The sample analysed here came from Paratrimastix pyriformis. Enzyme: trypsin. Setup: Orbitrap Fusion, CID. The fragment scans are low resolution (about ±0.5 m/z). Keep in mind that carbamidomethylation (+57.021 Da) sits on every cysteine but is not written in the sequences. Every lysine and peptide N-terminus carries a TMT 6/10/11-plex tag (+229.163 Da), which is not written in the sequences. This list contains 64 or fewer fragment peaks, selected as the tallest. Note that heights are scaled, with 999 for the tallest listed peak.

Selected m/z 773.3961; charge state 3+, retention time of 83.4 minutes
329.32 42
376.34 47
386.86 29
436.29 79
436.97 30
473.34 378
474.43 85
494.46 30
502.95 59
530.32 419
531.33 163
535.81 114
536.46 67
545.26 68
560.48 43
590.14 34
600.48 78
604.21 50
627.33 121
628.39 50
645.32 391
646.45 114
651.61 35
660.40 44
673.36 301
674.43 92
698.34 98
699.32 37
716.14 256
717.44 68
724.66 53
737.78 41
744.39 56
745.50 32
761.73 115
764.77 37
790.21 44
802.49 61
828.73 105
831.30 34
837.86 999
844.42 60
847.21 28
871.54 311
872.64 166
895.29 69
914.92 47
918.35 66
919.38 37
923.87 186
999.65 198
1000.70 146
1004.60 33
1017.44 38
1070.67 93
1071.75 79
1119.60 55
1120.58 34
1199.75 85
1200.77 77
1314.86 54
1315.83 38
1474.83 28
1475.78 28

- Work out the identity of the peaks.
  y1 376.34, y2 473.34, y3 530.32, y4 645.32, y6 844.42, y7 1004.60, y7++ 502.95, y8 1119.60, y8++ 560.48, y10++ 660.40, b1 329.32, b3 545.26, b5 673.36, b7 871.54, b8 999.65, b9 1070.67, b9++ 535.81, b10 1199.75, b10++ 600.48, b11 1314.86, b12 1474.83, b14++ 837.86, b16++ 923.87, y4-H2O 627.33, y5-H2O 698.34, b14-H2O++ 828.73, y5 or y11-NH3++ 716.14, y2 isotope 474.43, y3 isotope 531.33, y4 isotope 646.45, b5 isotope 674.43, y5-H2O isotope 699.32, b7 isotope 872.64, b8 isotope 1000.70, b9 isotope 1071.75, y8 isotope 1120.58, b10 isotope 1200.77, b11 isotope 1315.83, b12 isotope 1475.78

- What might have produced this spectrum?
  - VTDGAVVQAEDCQADGPK [very strong]